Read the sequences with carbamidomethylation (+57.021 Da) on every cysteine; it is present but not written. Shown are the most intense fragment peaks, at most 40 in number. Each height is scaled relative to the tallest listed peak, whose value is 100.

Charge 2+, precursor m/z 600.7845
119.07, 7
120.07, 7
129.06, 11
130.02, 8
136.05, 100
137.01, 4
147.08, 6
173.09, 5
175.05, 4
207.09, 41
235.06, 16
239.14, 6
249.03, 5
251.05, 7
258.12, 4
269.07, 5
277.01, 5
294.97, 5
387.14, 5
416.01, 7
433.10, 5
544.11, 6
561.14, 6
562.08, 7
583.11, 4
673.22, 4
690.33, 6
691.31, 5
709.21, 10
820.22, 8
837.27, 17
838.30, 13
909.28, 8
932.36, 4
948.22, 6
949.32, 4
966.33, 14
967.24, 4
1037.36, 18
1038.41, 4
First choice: YAEFEREEK
Posterior probability: 99%
Modifications: none
Formula: C53H77N13O19
Calculated mass: 1199.5459 Da
Explained intensity: 45%
Backbone bonds with an ion: 6 of 8
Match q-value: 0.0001
Precursor neutral mass: 1199.554 Da
Order not fixed by the main ion series: R6-E8
Peak annotations: a2 at 207.09 | y8 at 1037.36 | y6 at 837.27 | b2 at 235.06 | y7 at 966.33 | y1-H2O at 129.06 | y6-NH3 at 820.22 | imm F at 120.07 | y1 at 147.08 | y4 at 561.14 | y4-NH3 at 544.11 | y5 at 690.33 | y7-H2O at 948.22 | y3-H2O at 387.14 | y5-NH3 at 673.22 | y7 iso1 at 967.24 | y2-H2O at 258.12 | y8 iso1 at 1038.41

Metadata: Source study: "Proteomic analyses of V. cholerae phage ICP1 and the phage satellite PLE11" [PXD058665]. Species in the dataset: Vibrio cholerae O1 biovar El Tor str. N16961 and Vibrio phage ICP1_2006_E. Sample details: strain: ICP1_2006_Dha_E deltaCRISPR deltacas2-3; material: purified ICP1 virions; genotype: PLE-negative host; treatment: infection with ICP1_2006_Dha_E deltaCRISPR deltacas2-3 at MOI 2.5. Digestion enzyme: trypsin. MS instrument: Orbitrap Fusion Lumos | fragmentation: HCD. The fragment scans are low resolution (about ±0.5 m/z).